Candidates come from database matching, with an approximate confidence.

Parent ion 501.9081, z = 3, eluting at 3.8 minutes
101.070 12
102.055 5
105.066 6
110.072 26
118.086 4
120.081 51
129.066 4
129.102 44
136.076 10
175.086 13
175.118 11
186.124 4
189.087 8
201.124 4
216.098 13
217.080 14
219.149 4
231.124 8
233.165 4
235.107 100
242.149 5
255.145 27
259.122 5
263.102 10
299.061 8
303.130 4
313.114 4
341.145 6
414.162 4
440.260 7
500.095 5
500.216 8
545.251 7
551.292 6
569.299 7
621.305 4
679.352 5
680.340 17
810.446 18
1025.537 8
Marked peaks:
ion	m/z
immonium Q	101.07
immonium E	102.06
immonium H	110.07
y1	118.09
immonium F	120.08
internal GK	186.12
internal TD-CO	189.09
internal SQ	216.10
internal TD	217.08
a2	235.11
internal QL	242.15
y2	255.15
b2	263.10
y4	440.26
y5-H2O	551.29
y5	569.30
y11(2+)	621.31
y6-H2O	679.35
y6-NH3	680.34
y7	810.45
y9	1025.54
Suggested sequence: DFTDSQLQEGKHV [0.99]
Modifications: none
Mass error: +1.6 ppm
Matched intensity: 69%
Protein's organism: Mus musculus
Measured neutral mass: 1502.702 Da

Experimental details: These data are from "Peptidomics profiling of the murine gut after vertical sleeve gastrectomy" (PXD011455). The sample comes from Mus musculus. Sample details: extract: 80% acetonitrile supernatant, HLB solid phase extraction, reduced and alkylated peptides. The peptides went into the measurement without being digested by a protease. Tandem mass spectra were obtained on Q Exactive.